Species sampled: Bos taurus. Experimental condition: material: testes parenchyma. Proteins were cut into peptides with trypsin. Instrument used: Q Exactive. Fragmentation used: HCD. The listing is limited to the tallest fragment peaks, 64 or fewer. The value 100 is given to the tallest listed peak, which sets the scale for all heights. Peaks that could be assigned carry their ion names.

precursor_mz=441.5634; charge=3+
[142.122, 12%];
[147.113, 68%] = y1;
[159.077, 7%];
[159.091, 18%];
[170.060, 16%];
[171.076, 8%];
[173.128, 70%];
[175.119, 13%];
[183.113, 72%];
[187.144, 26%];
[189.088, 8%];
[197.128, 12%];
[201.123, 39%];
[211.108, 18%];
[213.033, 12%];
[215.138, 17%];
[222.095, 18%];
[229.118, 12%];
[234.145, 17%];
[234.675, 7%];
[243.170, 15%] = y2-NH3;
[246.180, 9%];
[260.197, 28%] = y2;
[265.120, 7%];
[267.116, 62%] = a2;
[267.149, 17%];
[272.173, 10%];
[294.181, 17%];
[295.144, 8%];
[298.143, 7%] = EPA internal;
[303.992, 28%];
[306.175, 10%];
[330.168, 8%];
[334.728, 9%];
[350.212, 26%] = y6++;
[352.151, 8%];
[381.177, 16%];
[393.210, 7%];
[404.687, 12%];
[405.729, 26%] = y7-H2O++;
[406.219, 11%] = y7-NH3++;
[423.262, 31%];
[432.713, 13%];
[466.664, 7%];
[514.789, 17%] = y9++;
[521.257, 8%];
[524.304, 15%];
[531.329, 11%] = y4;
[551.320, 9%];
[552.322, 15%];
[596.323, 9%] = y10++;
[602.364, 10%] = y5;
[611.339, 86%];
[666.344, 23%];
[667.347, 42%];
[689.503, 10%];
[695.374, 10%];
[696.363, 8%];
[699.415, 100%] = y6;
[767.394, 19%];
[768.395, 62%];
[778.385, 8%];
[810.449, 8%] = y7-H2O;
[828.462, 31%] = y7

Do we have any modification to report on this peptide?
No.

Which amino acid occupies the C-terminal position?
That is lysine (K).

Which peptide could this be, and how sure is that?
{"MYSIEPADRLK": "very high"}
Probable co-eluting peptide: LTDFGLSK, charge 2, m/z 440.74; its peaks: 215.138 (b2), 234.145 (y2), 330.168 (b3), 551.320 (y5), 666.344 (y6), 767.394 (y7)